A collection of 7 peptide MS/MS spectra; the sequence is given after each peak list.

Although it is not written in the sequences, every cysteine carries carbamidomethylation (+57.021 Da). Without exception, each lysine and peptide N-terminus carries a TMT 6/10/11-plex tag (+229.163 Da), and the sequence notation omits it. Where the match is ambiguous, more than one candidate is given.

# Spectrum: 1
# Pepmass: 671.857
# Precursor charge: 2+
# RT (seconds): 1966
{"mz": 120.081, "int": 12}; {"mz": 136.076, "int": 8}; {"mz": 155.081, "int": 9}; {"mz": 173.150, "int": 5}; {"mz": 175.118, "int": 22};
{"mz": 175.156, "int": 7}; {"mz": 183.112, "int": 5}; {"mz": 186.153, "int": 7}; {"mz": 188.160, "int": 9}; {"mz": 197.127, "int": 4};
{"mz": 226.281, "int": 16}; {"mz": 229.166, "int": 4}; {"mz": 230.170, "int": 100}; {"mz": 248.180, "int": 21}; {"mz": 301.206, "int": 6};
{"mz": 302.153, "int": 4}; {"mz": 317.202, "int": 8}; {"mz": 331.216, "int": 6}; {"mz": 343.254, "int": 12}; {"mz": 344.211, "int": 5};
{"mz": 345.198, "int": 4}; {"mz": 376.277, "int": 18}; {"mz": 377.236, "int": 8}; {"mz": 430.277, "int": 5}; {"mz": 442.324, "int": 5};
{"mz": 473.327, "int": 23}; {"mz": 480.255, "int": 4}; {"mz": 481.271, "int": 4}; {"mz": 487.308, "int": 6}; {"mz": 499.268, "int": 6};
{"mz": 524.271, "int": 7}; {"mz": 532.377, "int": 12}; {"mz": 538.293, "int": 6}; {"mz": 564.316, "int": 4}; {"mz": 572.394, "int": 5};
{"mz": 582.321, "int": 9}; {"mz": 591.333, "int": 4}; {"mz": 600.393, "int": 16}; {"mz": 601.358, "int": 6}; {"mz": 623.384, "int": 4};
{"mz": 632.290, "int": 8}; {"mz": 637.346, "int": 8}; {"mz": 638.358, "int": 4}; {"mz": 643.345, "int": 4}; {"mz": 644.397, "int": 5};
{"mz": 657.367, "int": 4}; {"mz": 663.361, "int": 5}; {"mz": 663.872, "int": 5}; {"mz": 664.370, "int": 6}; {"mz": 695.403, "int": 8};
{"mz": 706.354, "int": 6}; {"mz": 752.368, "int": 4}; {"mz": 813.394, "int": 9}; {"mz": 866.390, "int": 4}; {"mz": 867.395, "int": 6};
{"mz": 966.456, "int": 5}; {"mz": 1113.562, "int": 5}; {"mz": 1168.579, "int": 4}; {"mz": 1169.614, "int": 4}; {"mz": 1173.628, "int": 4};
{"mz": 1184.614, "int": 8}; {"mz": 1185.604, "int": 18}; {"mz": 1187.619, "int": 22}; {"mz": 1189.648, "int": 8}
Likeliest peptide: FVDDCTK
ID confidence: 0.90
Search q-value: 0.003
Labelled peaks:
230.170  cleaved tag
376.277  y(1)
120.081  imm(F)
637.346  y(3)
377.236  b(1)
706.354  b(4)
867.395  y(5)
966.456  y(6)
591.333  b(3)
752.368  y(4)
866.390  b(5)

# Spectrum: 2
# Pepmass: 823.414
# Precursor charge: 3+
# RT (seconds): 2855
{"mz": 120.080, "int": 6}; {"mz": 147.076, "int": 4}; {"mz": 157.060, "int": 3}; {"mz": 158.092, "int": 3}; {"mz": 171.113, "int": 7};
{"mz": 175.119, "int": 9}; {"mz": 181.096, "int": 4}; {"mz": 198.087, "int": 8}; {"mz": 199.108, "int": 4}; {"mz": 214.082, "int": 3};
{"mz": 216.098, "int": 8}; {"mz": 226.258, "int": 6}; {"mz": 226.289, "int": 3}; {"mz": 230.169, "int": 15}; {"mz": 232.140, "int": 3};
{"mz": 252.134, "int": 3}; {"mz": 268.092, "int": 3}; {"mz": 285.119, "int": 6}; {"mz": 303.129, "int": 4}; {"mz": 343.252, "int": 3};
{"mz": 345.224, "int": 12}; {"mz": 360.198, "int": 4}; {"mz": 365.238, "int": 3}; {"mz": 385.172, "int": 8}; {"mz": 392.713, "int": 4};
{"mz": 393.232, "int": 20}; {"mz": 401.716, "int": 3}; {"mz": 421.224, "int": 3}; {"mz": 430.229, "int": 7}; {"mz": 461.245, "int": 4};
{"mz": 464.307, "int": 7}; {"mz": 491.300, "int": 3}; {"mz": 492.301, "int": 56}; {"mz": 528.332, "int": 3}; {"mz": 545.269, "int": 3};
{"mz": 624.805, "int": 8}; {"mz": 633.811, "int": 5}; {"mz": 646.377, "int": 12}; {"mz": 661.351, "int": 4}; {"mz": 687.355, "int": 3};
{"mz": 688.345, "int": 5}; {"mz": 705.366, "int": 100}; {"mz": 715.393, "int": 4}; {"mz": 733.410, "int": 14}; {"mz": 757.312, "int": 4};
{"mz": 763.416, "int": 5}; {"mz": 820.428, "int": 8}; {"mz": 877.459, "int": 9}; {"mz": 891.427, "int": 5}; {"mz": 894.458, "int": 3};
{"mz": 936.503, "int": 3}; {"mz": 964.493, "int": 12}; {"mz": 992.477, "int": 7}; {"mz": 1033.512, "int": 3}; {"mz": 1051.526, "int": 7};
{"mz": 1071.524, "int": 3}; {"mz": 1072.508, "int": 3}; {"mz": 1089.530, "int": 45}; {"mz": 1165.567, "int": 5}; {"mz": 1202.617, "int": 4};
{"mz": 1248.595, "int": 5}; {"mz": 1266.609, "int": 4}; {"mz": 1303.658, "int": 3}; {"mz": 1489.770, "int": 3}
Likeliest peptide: YVPGSSGSSNTLPTADPFTGAGR
ID confidence: 0.99
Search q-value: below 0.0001
Labelled peaks:
705.366  y(7)
492.301  b(2)
1089.530  y(11)
393.232  b(1)
230.169  cleaved tag
733.410  b(5)
964.493  b(8)
646.377  b(4)
877.459  b(7)
175.119  y(1)
385.172  int PTAD
216.098  int NT
198.087  int NT-H2O
464.307  a(2)
1051.526  b(9)
171.113  int PT-CO
992.477  y(10)
120.080  imm(F)
285.119  int SNT-H2O
891.427  y(9)
1165.567  b(10)
688.345  y(7)-NH3
1248.595  b(11)-H2O
360.198  y(4)
461.245  y(5)
303.129  int SNT
1266.609  b(11)
181.096  int PT-H2O
199.108  int PT
1202.617  y(12)
715.393  b(5)-H2O
1033.512  b(9)-H2O
365.238  a(1)
158.092  y(1)-NH3
1072.508  y(11)-NH3
1071.524  y(11)-H2O
1303.658  y(13)
232.140  y(2)
545.269  y(11) 2+
936.503  a(8)
687.355  y(7)-H2O

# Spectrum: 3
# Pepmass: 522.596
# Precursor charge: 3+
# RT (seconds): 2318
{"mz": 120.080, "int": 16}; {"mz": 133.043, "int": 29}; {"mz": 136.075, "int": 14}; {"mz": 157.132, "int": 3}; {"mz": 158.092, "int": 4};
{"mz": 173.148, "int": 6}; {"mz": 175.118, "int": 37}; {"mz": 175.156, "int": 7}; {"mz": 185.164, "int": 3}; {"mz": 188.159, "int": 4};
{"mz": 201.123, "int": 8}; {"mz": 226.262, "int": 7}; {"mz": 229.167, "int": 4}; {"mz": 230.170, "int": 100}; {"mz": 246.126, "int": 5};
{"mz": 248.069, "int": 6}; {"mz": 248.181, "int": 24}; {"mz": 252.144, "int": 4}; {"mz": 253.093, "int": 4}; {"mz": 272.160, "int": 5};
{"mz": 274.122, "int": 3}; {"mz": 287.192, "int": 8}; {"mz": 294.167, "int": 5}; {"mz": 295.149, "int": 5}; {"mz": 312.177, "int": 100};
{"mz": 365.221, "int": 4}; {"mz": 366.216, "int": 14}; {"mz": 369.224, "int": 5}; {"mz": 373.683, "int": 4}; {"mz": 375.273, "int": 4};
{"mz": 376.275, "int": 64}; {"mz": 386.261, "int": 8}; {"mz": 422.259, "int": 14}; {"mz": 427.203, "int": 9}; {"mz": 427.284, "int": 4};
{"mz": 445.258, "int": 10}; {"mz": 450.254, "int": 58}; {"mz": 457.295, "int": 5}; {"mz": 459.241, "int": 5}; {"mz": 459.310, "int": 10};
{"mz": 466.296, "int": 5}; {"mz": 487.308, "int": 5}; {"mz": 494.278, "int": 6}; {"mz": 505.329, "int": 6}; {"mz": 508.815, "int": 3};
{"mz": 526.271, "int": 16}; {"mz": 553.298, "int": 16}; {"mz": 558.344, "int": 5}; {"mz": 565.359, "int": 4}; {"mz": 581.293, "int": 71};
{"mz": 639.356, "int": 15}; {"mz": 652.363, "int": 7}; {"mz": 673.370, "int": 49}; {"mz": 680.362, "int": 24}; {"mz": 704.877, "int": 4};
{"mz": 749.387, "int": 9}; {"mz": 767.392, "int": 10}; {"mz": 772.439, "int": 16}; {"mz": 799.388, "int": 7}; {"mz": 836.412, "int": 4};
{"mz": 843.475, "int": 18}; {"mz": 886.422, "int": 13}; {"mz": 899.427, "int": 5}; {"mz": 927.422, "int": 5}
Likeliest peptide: GYMVSCLVDHR
ID confidence: 0.99
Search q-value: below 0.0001
Labelled peaks:
312.177  y(2)
230.170  cleaved tag
581.293  b(3)
450.254  b(2)
175.118  y(1)
133.043  imm(C(cam))
680.362  b(4)
526.271  y(4)
553.298  a(3)
639.356  y(5)
136.075  imm(Y)
422.259  a(2)
886.422  y(7)
767.392  b(5)
749.387  b(5)-H2O
427.203  y(3)
287.192  b(1)
799.388  y(6)
652.363  a(4)
248.069  int SC
246.126  int CL-CO
294.167  y(2)-H2O
295.149  y(2)-NH3
899.427  a(6)
927.422  b(6)
158.092  y(1)-NH3
253.093  int DH
274.122  int CL

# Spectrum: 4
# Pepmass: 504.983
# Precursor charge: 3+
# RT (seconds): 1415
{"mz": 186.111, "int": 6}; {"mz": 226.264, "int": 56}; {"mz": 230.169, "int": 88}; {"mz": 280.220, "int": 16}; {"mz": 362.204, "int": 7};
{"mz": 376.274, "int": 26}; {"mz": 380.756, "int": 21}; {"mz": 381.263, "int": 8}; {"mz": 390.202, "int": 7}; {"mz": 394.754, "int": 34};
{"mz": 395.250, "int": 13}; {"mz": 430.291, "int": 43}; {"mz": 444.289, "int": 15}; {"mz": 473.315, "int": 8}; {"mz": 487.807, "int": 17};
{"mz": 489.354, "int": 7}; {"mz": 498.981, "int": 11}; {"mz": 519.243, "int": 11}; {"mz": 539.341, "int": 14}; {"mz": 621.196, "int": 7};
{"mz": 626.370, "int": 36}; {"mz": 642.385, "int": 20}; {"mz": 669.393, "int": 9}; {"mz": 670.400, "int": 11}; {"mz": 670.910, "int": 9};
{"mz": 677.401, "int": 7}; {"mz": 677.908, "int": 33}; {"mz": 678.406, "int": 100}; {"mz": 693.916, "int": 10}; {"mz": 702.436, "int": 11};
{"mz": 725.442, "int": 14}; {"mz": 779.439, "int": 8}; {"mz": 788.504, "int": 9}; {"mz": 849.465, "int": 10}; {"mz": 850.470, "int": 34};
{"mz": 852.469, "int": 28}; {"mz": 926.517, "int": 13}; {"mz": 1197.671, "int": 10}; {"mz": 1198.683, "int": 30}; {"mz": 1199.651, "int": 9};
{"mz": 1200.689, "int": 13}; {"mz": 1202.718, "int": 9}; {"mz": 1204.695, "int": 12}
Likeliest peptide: KSNVSYK
ID confidence: 0.99
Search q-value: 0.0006
Labelled peaks:
230.169  cleaved tag
626.370  y(3)
394.754  b(3) 2+
376.274  y(1)
487.807  b(5) 2+
444.289  b(4) 2+
725.442  y(4)
539.341  y(2)
926.517  y(6)
498.981  precursor-H2O 3+
788.504  b(3)

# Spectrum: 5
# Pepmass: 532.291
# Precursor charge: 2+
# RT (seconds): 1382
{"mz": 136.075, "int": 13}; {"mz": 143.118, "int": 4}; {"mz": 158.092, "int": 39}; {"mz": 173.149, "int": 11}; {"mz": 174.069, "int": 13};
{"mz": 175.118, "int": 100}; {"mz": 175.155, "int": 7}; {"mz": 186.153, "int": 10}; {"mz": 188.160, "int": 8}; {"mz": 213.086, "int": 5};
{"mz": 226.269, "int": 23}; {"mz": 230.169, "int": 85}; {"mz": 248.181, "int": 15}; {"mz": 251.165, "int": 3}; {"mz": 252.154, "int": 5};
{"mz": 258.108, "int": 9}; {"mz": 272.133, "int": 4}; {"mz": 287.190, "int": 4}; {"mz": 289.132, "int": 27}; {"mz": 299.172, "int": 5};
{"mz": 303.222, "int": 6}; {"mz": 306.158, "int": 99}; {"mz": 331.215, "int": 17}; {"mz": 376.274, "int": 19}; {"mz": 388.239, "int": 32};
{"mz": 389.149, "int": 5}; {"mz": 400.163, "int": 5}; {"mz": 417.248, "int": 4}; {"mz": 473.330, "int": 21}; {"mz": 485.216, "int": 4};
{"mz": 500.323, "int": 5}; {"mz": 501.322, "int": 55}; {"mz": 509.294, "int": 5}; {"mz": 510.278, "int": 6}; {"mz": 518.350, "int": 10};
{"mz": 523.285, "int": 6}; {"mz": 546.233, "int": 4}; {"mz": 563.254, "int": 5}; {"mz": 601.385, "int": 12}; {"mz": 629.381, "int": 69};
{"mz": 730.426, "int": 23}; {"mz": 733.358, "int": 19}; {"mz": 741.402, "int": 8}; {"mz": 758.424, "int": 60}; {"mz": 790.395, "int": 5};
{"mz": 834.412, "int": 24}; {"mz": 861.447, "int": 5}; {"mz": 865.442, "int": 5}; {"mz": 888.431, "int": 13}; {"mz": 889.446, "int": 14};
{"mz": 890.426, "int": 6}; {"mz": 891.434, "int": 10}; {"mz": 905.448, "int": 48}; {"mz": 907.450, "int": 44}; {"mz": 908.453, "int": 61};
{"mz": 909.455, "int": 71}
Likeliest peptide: TGIQEMR
ID confidence: 0.98
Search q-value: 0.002
Labelled peaks:
175.118  y(1)
306.158  y(2)
230.169  cleaved tag
629.381  b(4)
758.424  b(5)
501.322  b(3)
158.092  y(1)-NH3
388.239  b(2)
289.132  y(2)-NH3
730.426  a(5)
473.330  a(3)
733.358  y(6)
331.215  b(1)
601.385  a(4)
258.108  int QE
741.402  b(5)-NH3
303.222  a(1)
523.285  precursor-H2O 2+
563.254  y(4)
389.149  int QEM
299.172  int GIQ
546.233  y(4)-NH3

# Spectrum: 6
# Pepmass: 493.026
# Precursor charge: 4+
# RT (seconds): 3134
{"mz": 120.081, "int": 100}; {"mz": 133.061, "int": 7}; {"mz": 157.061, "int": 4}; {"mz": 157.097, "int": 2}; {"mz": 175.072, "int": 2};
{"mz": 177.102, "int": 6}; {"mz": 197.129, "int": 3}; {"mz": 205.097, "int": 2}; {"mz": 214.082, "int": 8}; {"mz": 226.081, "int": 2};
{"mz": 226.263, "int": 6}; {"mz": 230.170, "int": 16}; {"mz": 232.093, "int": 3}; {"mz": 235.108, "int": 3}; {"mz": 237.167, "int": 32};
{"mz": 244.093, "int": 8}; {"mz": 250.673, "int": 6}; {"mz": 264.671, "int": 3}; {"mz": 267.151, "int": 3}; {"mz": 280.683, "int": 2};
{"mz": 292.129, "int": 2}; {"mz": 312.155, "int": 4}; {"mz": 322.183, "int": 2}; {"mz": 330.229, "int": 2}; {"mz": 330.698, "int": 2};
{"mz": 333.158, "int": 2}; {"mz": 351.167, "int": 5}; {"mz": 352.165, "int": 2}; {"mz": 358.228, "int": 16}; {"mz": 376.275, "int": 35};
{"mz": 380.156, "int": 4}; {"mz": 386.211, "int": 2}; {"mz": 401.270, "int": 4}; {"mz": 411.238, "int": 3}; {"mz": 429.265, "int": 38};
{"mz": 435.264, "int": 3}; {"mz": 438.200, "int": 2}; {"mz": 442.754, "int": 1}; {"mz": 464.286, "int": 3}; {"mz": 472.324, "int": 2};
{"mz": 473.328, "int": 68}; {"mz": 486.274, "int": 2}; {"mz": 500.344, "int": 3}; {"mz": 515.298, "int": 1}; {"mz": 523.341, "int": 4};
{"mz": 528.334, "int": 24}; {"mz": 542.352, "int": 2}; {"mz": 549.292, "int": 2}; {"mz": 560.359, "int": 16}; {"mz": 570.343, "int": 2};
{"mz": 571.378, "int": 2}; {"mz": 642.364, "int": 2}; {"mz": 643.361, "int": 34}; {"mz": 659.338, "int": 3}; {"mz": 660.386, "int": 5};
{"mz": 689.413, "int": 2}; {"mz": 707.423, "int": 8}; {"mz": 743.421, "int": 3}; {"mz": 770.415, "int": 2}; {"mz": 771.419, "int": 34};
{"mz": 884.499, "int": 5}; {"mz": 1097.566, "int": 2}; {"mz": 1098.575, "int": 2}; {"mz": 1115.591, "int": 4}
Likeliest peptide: QAVDQISSGFFSPK
ID confidence: 0.99
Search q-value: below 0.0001
Labelled peaks:
120.081  imm(F)
473.328  y(2)
429.265  b(2)
376.275  y(1)
771.419  b(5)
643.361  b(4)
237.167  y(2) 2+
528.334  b(3)
358.228  b(1)
560.359  y(3)
230.170  cleaved tag
244.093  int DQ
214.082  int SSG-H2O
707.423  y(4)
177.102  int GF-CO
884.499  b(6)
1115.591  b(9)
401.270  a(2)
157.061  int SS-H2O
235.108  int FS
232.093  int SSG
743.421  a(5)
175.072  int SS
542.352  y(3)-H2O
292.129  int SGF
205.097  int GF
689.413  y(4)-H2O
280.683  y(3) 2+
352.165  int GFF

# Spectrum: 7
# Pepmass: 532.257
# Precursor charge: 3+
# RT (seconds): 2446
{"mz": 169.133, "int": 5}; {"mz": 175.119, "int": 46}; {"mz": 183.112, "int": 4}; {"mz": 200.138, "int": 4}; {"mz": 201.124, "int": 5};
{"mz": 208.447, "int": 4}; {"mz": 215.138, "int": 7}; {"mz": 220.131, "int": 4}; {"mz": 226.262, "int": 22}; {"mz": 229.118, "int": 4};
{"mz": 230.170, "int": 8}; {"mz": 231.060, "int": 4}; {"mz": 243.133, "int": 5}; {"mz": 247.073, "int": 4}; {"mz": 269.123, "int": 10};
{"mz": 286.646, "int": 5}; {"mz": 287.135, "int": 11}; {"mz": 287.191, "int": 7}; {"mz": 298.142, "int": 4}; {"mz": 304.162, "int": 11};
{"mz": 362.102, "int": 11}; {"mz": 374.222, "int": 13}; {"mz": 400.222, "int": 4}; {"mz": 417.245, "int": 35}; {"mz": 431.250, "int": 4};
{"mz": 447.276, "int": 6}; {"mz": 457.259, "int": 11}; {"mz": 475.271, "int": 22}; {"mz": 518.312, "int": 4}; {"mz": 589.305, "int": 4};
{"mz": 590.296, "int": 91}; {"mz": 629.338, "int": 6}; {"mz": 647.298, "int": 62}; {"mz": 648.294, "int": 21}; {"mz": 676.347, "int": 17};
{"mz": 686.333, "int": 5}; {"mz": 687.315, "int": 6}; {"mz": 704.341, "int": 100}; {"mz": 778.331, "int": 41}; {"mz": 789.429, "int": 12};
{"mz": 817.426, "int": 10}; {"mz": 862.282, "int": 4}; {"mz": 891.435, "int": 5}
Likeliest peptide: GSTDNLMDDIER
ID confidence: 0.99
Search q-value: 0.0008
Labelled peaks:
704.341  b(5)
590.296  b(4)
647.298  y(5)
175.119  y(1)
778.331  y(6)
417.245  y(3)
475.271  b(3)
676.347  a(5)
374.222  b(2)
789.429  a(6)
457.259  b(3)-H2O
304.162  y(2)
287.135  y(2)-NH3
362.102  int MDD
817.426  b(6)
230.170  cleaved tag
215.138  int IE-CO
287.191  b(1)
687.315  b(5)-NH3
447.276  a(3)
201.124  int DI-CO
686.333  b(5)-H2O
243.133  int IE
400.222  y(3)-NH3
229.118  int DI
231.060  int DD
247.073  int MD

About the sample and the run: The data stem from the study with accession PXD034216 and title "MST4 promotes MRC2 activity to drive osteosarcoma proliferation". Biological source: Homo sapiens. Conditions of this sample: strain: SaOS-2; material: osteosarcoma cells; tmt mix: MST4 overexpression and empty vector control, three replicates each. Digestion protease: trypsin. MS2 spectra: HCD, acquired on Orbitrap Fusion.